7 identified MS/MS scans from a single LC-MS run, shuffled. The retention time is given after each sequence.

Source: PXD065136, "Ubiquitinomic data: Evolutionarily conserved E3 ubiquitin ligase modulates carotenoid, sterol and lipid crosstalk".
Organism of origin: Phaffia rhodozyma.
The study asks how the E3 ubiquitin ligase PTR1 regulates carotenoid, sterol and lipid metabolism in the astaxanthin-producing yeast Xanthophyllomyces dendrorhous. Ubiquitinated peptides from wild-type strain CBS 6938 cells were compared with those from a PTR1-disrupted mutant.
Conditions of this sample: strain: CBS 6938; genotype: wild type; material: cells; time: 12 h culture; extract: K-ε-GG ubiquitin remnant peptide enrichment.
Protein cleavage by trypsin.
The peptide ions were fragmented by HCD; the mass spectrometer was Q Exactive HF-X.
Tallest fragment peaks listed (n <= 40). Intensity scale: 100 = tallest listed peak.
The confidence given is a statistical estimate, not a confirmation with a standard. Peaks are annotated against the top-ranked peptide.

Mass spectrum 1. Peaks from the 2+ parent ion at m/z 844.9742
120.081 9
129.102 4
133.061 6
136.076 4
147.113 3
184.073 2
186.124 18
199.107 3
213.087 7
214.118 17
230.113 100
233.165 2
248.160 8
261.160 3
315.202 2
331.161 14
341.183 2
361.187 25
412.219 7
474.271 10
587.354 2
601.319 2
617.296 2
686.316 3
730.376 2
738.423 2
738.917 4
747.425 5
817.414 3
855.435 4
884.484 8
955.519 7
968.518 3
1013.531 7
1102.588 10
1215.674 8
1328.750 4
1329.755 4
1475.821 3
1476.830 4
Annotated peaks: y1 +K = 147.113; y2 +T = 248.160; y7 = 747.425; y8 +H = 884.484; y9 +A = 955.519; y10 +F = 1102.588; y11 +I = 1215.674; y12 +I = 1328.750; y13 +F = 1475.821; y13++ = 738.423; b2 +NV = 214.118; b3 +F = 361.187; b4 +I = 474.271; b5 +I = 587.354; y1-H2O = 129.102; a2 = 186.124; FI-CO internal = 233.165; FI internal = 261.160; immonium F = 120.081; y12 iso1 = 1329.755; y13 iso1 = 1476.830
Best hit: NVFIIFAHGSELLTK
Confidence: 99%
Lower-ranked matches: none found
tR = 87.5 min

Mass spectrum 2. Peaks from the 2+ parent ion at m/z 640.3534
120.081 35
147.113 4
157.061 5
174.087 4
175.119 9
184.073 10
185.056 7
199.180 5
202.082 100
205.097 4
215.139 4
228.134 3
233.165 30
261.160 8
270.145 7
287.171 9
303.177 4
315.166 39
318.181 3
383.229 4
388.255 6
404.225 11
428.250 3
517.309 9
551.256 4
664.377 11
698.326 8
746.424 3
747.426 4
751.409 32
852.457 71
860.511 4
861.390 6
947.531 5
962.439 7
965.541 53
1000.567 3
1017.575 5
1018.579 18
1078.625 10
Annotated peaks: y1 +R = 175.119; y2 +Q = 303.177; y3 +T = 404.225; y4 +L = 517.309; y5 +F = 664.377; y6 +S = 751.409; y7 +T = 852.457; y8 +L = 965.541; y9 +I = 1078.625; b2 +SN = 202.082; b3 +I = 315.166; b4 +L = 428.250; y8-H2O = 947.531; b2-H2O = 184.073; b2-NH3 = 185.056; a2 = 174.087; a3 = 287.171; LT internal = 215.139; NI internal = 228.134; FL-CO internal = 233.165; FL internal = 261.160; immonium F = 120.081
Best hit: SNILTSFLTQR
Confidence: 99%
Lower-ranked matches: none found
tR = 87.8 min

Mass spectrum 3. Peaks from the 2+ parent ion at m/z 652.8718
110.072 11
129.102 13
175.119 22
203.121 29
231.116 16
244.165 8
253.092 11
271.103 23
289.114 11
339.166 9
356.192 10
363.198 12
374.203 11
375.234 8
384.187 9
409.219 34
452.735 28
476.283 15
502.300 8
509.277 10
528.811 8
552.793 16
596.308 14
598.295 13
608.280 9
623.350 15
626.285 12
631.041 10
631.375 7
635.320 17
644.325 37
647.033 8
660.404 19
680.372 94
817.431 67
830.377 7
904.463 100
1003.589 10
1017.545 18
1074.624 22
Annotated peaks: y1 +R = 175.119; y3 +SI = 375.234; y6 +TAL = 660.404; y8 +TK(gg) = 1003.589; y8++ = 502.300; y9 +A = 1074.624; b2 +MV = 231.116; b7 = 817.431; b7++ = 409.219; b9 +LS = 1017.545; b9++ = 509.277; y9-H2O++ = 528.811; a2 = 203.121
Best hit: MVATK(gg)TALSIR
Confidence: 99%
Lower-ranked matches: none found
Another precursor seems to contribute: GGSSLSHGFLTSR, 2+, precursor 653.33. Ions: b4 = 289.114; y3 = 363.198; y4 = 476.283; y5 = 623.350; b7 = 626.285; y6 = 680.372; b9 = 830.377; y8 = 904.463
tR = 44.6 min

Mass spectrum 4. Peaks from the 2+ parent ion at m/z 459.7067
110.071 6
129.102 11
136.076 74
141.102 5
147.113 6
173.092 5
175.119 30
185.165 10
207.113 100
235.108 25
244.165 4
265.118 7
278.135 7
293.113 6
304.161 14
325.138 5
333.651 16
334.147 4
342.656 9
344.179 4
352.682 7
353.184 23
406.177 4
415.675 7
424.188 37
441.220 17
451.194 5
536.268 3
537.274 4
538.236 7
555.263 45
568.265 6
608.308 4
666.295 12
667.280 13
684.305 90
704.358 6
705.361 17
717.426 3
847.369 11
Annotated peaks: y1 +R = 175.119; y2 +E = 304.161; y3 +H = 441.220; y4 +N = 555.263; y4++ = 278.135; y5 +E = 684.305; y5++ = 342.656; y6 +Y = 847.369; y6++ = 424.188; b2 +AY = 235.108; y4-NH3 = 538.236; y5-H2O = 666.295; y5-NH3 = 667.280; y5-H2O++ = 333.651; y5-NH3++ = 334.147; y6-NH3++ = 415.675; a2 = 207.113; precursor-NH3++ = 451.194; YE-CO internal = 265.118; YE internal = 293.113; immonium H = 110.071; immonium Y = 136.076
Best hit: AYENHER
Confidence: 99%
Lower-ranked matches: none found
tR = 6.8 min

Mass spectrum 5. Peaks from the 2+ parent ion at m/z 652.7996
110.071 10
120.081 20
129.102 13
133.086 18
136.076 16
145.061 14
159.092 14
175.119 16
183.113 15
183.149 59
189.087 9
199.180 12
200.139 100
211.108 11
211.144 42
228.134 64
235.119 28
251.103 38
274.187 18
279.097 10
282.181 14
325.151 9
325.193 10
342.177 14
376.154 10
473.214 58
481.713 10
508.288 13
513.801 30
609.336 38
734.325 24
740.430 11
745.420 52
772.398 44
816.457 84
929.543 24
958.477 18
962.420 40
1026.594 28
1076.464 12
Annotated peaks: y1 +R = 175.119; y2 +V = 274.187; y4 +AY = 508.288; y5 +T = 609.336; y6 +Y = 772.398; y7 +W = 958.477; b2 +SG = 145.061; immonium Y = 136.076; immonium W = 159.092
Best hit: SGSDWYTAYVR
Confidence: 99%
Lower-ranked matches: none found
Another precursor seems to contribute: DYPLAGTALEVR, 2+, precursor 652.85. Ions: b2 = 279.097; b3 = 376.154; y7 = 745.420; y8 = 816.457; y9 = 929.543; y10 = 1026.594
tR = 79.7 min

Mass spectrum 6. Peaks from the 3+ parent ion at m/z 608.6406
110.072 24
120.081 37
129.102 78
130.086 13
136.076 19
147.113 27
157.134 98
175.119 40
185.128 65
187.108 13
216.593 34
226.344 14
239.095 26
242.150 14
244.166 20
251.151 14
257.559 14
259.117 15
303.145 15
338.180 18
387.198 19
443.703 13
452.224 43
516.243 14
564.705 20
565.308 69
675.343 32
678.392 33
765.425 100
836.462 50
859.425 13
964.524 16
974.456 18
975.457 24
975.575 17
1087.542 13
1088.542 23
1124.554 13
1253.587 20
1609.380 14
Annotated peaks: y1 +R = 175.119; y2 +Y = 338.180; y3 +N = 452.224; y4 +I = 565.308; y5 +L = 678.392; y6 +S = 765.425; y7 +A = 836.462; y8 +Q = 964.524; y9 +C(cam) = 1124.554; y10 +E = 1253.587; immonium Y = 136.076
Best hit: NLASGKEC(cam)QASLINYR
Confidence: 99%
Lower-ranked matches: none found
tR = 49.9 min

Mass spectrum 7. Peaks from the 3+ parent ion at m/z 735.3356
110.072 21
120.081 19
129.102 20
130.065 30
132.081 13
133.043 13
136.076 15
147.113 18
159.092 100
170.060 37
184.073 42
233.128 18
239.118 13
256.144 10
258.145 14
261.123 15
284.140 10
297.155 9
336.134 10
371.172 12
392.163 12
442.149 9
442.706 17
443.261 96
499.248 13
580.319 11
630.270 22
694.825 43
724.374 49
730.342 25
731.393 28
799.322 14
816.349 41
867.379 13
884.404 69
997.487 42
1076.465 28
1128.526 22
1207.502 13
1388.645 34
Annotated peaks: y1 +K = 147.113; y4 +PAQ = 443.261; y5 +H = 580.319; y7 +GS = 724.374; y8 +C(cam) = 884.404; y8++ = 442.706; y9 +L = 997.487; y9++ = 499.248; y10 +M = 1128.526; y12 +PY = 1388.645; y12++ = 694.825; y13++ +A = 730.342; b2 +WP = 284.140; b3 +S = 371.172; b7 = 816.349; b9 +PY = 1076.465; b10 +M = 1207.502; y1-H2O = 129.102; y2-NH3 = 258.145; y8-NH3 = 867.379; a2 = 256.144; PY-CO internal = 233.128; PY internal = 261.123; PAQ internal = 297.155; PYM internal = 392.163; C(cam)GSH internal = 442.149; PSMGWA internal = 630.270; immonium H = 110.072; immonium C(cam) = 133.043; immonium Y = 136.076; immonium W = 159.092
Best hit: WPSMGWAPYMLC(cam)GSHPAQK
Confidence: 99%
Lower-ranked matches: none found
tR = 86.5 min